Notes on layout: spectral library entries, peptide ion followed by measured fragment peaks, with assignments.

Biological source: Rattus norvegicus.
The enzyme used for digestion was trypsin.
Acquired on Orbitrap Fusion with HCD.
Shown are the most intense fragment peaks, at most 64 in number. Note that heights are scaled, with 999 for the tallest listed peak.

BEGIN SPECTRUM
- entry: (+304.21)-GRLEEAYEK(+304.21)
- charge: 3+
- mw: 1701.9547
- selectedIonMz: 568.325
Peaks
136.0756   317 imm Y
156.0766   181
173.4982   295
175.1189   245
207.6427   144
221.6401   259
230.1701   544
232.1768   117
233.1802   218
250.1508   193
259.6721   112 b(2)(2+)
300.6748   153
305.2143   363 cleaved tag
314.6721   340
323.2248   133
380.7352   167 b(4)(2+)
388.2877   195
426.2343   123
428.7274   178
431.2589   176
442.2731   125
445.2566   171 b(5)(2+)
451.3197   999 y(1)
480.7748   144 b(6)(2+)
501.3106   161 b(2)-NH3
511.3030   946
548.3087   153
559.3312   119
562.3514   111 y(2)-H2O
564.4037   159
580.3621   274 y(2)
614.3927   148 b(3)-NH3
626.8284   150 b(8)(2+)
628.3369   139
632.3204   135
635.8329   299
679.4307   157
699.8808   172
732.4203   120
737.4020   199
743.4305   271 y(3)
765.4152   105
765.9124   112
771.4161   271
771.9159   440
773.9230   639
774.4246   889
814.4634   143 y(4)
861.4629   227
864.4719   201
865.4756   218
872.4789   164 b(5)-NH3
943.5137   156 y(5)
1021.5981   212
1224.6538   113
1375.7002   109
1380.6891   262
1382.6871   265
1384.6907   175
1386.7070   159
1388.7101   169
1390.7150   302
1392.7236   429
1394.7244   350
END SPECTRUM
Match probability: 0.99

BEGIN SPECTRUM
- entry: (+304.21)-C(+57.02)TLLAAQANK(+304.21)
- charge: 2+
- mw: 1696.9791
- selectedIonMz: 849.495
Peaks
136.0757   89
138.0548   84
156.0766   84
173.5003   354
175.1190   180
230.1703   419
232.1767   91
233.1802   285
248.1935   84
253.1293   131
305.2144   593 cleaved tag
348.2569   89
374.2358   82
376.2515   82
388.2881   260
390.3034   136
418.2160   79
418.2986   598
418.7175   124
419.2570   80
420.2418   80
437.2501   154 a(1)
451.3199   561 y(1)
465.2447   318 b(1)
531.3823   385
533.3247   74
547.3405   73
565.3627   330 y(2)
566.2922   311 b(2)
635.3494   97
636.3997   410 y(3)
647.3679   95
651.3815   235 a(3)
660.4251   384
675.0349   145
675.3680   319
675.7032   76
678.4352   120
679.3763   660 b(3)
688.8670   101
734.4633   86
747.4292   68 y(4)-NH3
764.4609   204 y(4)
792.4602   753 b(4)
806.5300   999
832.5093   465
835.4963   306 y(5)
863.4971   537 b(5)
906.5320   250 y(6)
931.9776   90
933.9839   78
934.4868   157
934.5346   267 b(6)
951.5587   102
978.5008   94
1019.6177   134 y(7)
1062.5929   201 b(7)
1133.6265   141 b(8)
1233.7516   69 y(9)
1247.6676   86 b(9)
1536.8486   153
1538.8518   138
1540.8611   178
1543.8622   163
END SPECTRUM
Match probability: 0.99

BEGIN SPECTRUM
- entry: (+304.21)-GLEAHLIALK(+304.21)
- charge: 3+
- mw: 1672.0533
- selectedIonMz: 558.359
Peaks
120.0806   13
156.0767   15
157.1333   10
173.4994   59
175.1186   12
181.1082   43 internal AH-CO
192.0764   11
199.1802   38 internal LI-CO
209.1031   37 internal AH
223.1551   32 internal HL-CO
227.1751   26 internal LI
230.1700   73
233.1797   13
251.1500   35 internal HL
298.2123   16 internal LIA
305.2141   70 cleaved tag
322.1868   18 internal AHL
323.2249   13
346.2238   14
348.2564   12
362.2355   41 b(1)
383.7305   12
384.7376   14
388.2877   30
392.2334   18
392.7351   425
397.7272   16 b(5)-H2O(2+)
404.2825   20
406.2312   37
406.7325   788 b(5)(2+)
419.2564   12
435.2706   11 internal AHLI
447.3246   20 a(2)
449.2769   66
450.3165   15
451.3195   334 y(1)
463.2746   176 b(6)(2+)
475.3195   79 b(2)
505.8195   12
519.8161   33 b(7)(2+)
555.3349   40 b(8)(2+)
563.4031   12
564.4034   192 y(2)
576.3669   36 a(3)
603.3576   13
604.3620   390 b(3)
634.4380   10
635.4405   302 y(3)
647.4041   72 a(4)
657.3442   12
657.3892   12 b(4)-H2O
674.3962   41
675.3989   999 b(4)
748.5246   201 y(4)
759.4742   20
770.4226   16
784.4623   41 a(5)
812.4580   70 b(5)
861.6088   54 y(5)
925.5412   14 b(6)
END SPECTRUM
Match probability: 0.99

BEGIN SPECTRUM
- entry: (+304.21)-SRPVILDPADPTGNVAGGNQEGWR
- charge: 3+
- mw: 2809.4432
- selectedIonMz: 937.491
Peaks
171.1125   51 internal VA
173.5001   109
175.1188   130 y(1)
199.1075   47 internal PT
230.1701   80
233.1802   37
284.1239   97 internal DPA
305.2142   75 cleaved tag
358.7402   38
370.1718   66 internal PTGN
415.2823   64
418.2195   168 y(3)
429.2797   43 b(5)(2+)
451.3193   96
469.2401   44 internal PTGNV
471.8244   38
485.8217   55 b(6)(2+)
507.3424   62
507.8445   63
531.3201   42 b(2)-NH3
543.3350   999 b(7)(2+)
547.3405   45
591.8615   54 b(8)(2+)
627.3801   40 b(9)(2+)
653.3696   130
684.8930   455 b(10)(2+)
685.3945   552 b(10)(2+)+i
727.4416   61 b(4)-NH3
809.0830   41
846.3843   52 y(7)
869.4758   79 b(14)(2+)
869.9765   115 b(14)(2+)+i
874.5552   42
903.4058   215 y(8)
925.5268   120
928.5356   73
929.5410   112
974.4424   334 y(9)
1068.6364   41 b(7)-NH3
1073.5116   74 y(10)
1074.5144   87 y(10)+i
1085.6625   272 b(7)
1086.6654   282 b(7)+i
1187.5551   35 y(11)
1188.5569   36 y(11)+i
1208.6448   42
1209.6461   52
1211.6526   46
1213.6614   57
1225.7581   45
1244.5737   77 y(12)
1245.5775   112 y(12)+i
1254.7554   39
1328.1698   38
1345.6215   41 y(13)
1346.6293   47 y(13)+i
1368.7787   103 b(10)
1369.7806   120 b(10)+i
1425.6597   40 y(14)-NH3
1426.6554   49 y(14)-NH3+i
1442.6750   258 y(14)
1443.6776   401 y(14)+i
1725.7872   39 y(17)
1726.7953   87
END SPECTRUM
Match probability: 0.99

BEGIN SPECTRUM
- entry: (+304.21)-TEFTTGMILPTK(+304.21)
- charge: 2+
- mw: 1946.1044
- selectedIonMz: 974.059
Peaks
120.0806   35 imm F
173.1496   31
173.4976   200
173.5024   133
175.1188   96
185.0919   28
230.1700   268
232.1767   35
233.1801   101
288.2028   191
305.2141   269 cleaved tag
348.2562   53
362.2352   56
378.2666   31 a(1)
388.2874   70
390.3029   50
392.2460   42
406.2616   176 b(1)
418.2979   124
451.3194   424 y(1)
462.2421   39
507.3088   39 a(2)
517.3670   84
535.3037   204 b(2)
548.2994   84
548.3721   87
552.3672   44 y(2)
562.3512   43
566.3472   39
595.3725   43
631.4093   45 y(3)-H2O
649.4193   999 y(3)
654.3776   74 a(3)
680.4300   52
682.3724   154 b(3)
698.3937   31 y(10)-NH3(2+)
711.3616   83
755.4227   46 a(4)
762.5034   258 y(4)
765.4105   34 b(4)-H2O
774.4999   29
783.4200   108 b(4)
787.9741   194
799.7469   29
822.9919   59
824.4469   46
826.4979   31
866.4576   31 b(5)-H2O
875.5883   37 y(5)
884.4652   60 b(5)
941.4878   205 b(6)
1006.6245   30 y(6)
1044.5338   85 a(7)
1063.6477   56 y(7)
1072.5280   315 b(7)
1157.6166   31 a(8)
1185.6115   295 b(8)
1280.6858   31 b(9)-H2O
1298.6951   163 b(9)
1417.8126   29
1419.8196   51
1420.8246   57
1790.9941   32
1791.9895   46
END SPECTRUM
Match probability: 0.99

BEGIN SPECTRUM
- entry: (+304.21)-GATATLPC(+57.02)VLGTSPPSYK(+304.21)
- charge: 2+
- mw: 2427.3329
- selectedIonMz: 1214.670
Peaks
138.0547   31
173.4970   40
173.5020   64
230.0956   42 internal PC(+57.02)-CO
230.1700   131
232.1767   28
233.1801   111
258.0904   118 internal PC(+57.02)
266.1497   40
275.1169   26
305.2142   145 cleaved tag
357.1588   146 internal PC(+57.02)V
362.2355   173 b(1)
388.2876   40
405.2780   56 a(2)
417.2125   37
420.2409   78
433.2725   210 b(2)
442.2474   29
445.2074   28 internal PPSY
451.3195   450 y(1)
463.2186   26
470.2429   71 internal LPC(+57.02)V
490.2941   26
506.3256   37 a(3)
516.3096   33 b(3)-H2O
534.3201   243 b(3)
561.3313   33
577.3624   69 a(4)
587.3459   33 b(4)-H2O
605.3571   401 b(4)
610.3006   29
614.3823   178 y(2)
662.3785   139
666.3569   40
678.4099   83 a(5)
688.3942   258 b(5)-H2O
697.3324   37
701.4145   123 y(3)
705.4041   30
706.4047   777 b(5)
734.3837   28
735.3835   51
739.3986   31
762.4308   29
775.4619   55
791.4933   127 a(6)
798.4671   209 y(4)
801.4781   321 b(6)-H2O
819.4886   539 b(6)
877.5090   31 y(5)-H2O
895.5195   999 y(5)
982.5512   176 y(6)
1048.5786   26 a(8)
1076.5719   72 b(8)
1083.5988   33 y(7)
1140.6198   98 y(8)
1147.6453   27 a(9)
1175.6382   61 b(9)
1253.7039   32 y(9)
1254.7087   35 y(9)+i
1288.7255   35 b(10)
1609.8588   25 y(12)
1610.8568   64
END SPECTRUM
Match probability: 0.99